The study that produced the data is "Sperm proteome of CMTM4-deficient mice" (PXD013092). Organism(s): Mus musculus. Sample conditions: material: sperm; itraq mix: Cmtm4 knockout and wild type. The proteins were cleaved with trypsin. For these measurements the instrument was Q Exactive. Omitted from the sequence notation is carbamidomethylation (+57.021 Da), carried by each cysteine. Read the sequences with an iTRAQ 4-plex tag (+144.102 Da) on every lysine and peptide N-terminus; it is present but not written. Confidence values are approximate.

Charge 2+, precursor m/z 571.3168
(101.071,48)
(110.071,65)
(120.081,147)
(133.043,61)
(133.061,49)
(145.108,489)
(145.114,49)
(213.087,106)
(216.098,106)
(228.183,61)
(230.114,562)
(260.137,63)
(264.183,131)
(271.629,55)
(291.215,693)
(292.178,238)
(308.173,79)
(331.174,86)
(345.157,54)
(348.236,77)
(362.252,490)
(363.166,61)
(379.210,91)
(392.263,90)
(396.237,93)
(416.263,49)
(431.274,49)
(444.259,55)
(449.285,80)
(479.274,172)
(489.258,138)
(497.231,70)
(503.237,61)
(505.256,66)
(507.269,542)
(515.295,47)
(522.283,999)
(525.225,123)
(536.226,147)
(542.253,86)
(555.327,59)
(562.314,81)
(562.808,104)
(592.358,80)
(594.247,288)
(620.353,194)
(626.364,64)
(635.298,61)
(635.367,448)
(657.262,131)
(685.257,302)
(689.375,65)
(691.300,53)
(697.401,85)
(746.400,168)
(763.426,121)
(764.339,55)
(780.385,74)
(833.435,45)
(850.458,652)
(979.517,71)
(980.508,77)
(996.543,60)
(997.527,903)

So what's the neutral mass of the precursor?
Applying (m/z − 1.00728) × 2 yields 1140.619 Da.

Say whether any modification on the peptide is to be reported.
None to report.

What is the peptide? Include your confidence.
FSQICAK
Estimated confidence: confident, 99%

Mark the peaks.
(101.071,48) [imm. Q]
(110.071,65) [unassigned]
(120.081,147) [imm. F]
(133.043,61) [imm. C(cam)]
(133.061,49) [unassigned]
(145.108,489) [tag ion]
(145.114,49) [unassigned]
(213.087,106) [unassigned]
(216.098,106) [int SQ]
(228.183,61) [unassigned]
(230.114,562) [unassigned]
(260.137,63) [unassigned]
(264.183,131) [a1]
(271.629,55) [unassigned]
(291.215,693) [y1]
(292.178,238) [b1]
(308.173,79) [unassigned]
(331.174,86) [unassigned]
(345.157,54) [int ICA]
(348.236,77) [unassigned]
(362.252,490) [y2]
(363.166,61) [unassigned]
(379.210,91) [b2]
(392.263,90) [unassigned]
(396.237,93) [unassigned]
(416.263,49) [unassigned]
(431.274,49) [unassigned]
(444.259,55) [unassigned]
(449.285,80) [unassigned]
(479.274,172) [a3]
(489.258,138) [b3-H2O]
(497.231,70) [unassigned]
(503.237,61) [unassigned]
(505.256,66) [y3-NH3]
(507.269,542) [b3]
(515.295,47) [unassigned]
(522.283,999) [y3]
(525.225,123) [unassigned]
(536.226,147) [unassigned]
(542.253,86) [unassigned]
(555.327,59) [unassigned]
(562.314,81) [p-H2O 2+]
(562.808,104) [p-NH3 2+]
(592.358,80) [a4]
(594.247,288) [unassigned]
(620.353,194) [b4]
(626.364,64) [unassigned]
(635.298,61) [unassigned]
(635.367,448) [y4]
(657.262,131) [unassigned]
(685.257,302) [unassigned]
(689.375,65) [unassigned]
(691.300,53) [unassigned]
(697.401,85) [unassigned]
(746.400,168) [y5-NH3]
(763.426,121) [y5]
(764.339,55) [unassigned]
(780.385,74) [b5]
(833.435,45) [y6-NH3]
(850.458,652) [y6]
(979.517,71) [unassigned]
(980.508,77) [unassigned]
(996.543,60) [unassigned]
(997.527,903) [unassigned]

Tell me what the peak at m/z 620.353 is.
That's b4 at m/z 620.353, in other words the first 4 residues (FSQI), charge 1+.